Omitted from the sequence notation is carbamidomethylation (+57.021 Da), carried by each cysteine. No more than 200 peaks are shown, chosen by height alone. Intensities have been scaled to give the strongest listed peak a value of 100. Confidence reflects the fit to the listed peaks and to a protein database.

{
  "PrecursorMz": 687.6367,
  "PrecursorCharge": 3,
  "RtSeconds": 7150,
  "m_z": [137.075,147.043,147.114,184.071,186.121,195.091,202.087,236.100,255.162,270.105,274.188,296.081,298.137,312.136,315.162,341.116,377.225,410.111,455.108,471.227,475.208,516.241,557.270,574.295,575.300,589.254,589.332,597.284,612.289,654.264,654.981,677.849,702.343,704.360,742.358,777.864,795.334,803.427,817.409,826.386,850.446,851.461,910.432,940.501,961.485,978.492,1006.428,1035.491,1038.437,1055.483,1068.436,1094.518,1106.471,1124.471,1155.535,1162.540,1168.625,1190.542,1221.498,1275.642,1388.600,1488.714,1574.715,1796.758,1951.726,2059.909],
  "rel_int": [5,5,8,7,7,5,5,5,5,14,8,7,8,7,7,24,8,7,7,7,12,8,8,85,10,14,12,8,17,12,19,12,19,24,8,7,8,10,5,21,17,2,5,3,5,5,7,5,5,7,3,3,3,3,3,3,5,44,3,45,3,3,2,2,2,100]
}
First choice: GANS[Phospho]PAEGELDHVSGENAVK (high)
PTMs: phosphorylation on S4
Share of listed intensity explained: 18%
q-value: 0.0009
Residues the ladder does not order: G1-S4, G8-D11, S14-V19
Peaks accounted for:
m/z 147.11: y1+
m/z 312.14: b4-H3PO4+
m/z 410.11: b4+
m/z 654.98: parent-H3PO4+++
m/z 677.85: y13++
m/z 704.36: y7+
m/z 742.36: y14++
m/z 777.86: y15++
m/z 795.33: b9-H3PO4+
m/z 803.43: y8+
m/z 817.41: y16-H2O++
m/z 826.39: y16++
m/z 940.50: y9+

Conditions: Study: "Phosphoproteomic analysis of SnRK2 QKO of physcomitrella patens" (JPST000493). Experimental condition: organism: Physcomitrella patens. Digestion: trypsin. Source instrument: TripleTOF 5600.